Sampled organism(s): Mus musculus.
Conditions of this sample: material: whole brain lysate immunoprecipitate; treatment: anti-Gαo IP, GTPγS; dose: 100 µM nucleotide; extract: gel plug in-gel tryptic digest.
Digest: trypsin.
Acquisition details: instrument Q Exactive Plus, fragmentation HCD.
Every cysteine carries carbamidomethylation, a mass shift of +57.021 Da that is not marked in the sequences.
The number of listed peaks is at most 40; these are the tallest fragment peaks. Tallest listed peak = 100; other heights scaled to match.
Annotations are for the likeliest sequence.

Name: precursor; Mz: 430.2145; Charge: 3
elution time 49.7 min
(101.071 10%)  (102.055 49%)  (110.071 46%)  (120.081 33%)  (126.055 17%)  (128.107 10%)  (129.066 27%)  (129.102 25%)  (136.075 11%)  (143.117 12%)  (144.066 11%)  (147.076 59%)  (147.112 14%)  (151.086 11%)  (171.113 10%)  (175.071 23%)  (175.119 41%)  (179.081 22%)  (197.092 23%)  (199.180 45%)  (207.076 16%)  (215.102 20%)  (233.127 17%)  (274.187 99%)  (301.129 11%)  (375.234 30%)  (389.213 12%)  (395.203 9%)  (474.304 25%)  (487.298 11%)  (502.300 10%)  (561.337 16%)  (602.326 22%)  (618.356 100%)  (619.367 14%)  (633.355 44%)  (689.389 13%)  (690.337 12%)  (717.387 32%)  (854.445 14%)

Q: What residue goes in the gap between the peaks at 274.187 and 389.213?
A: With a residue mass of 115.027, aspartate (D) matches the gap of 115.026.

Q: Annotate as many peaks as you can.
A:
  175.119 y1+ +R
  274.187 y2+ +V
  389.213 y3+ +D
  502.300 y4+ +L
  717.387 y6+ +SQ
  854.445 y7+ +H
  175.071 b2+ +SS
  147.076 a2+
  101.071 Imm-Q
  110.071 Imm-H
  136.075 Imm-Y

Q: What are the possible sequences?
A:
1. SSPYHSQLDVR: firm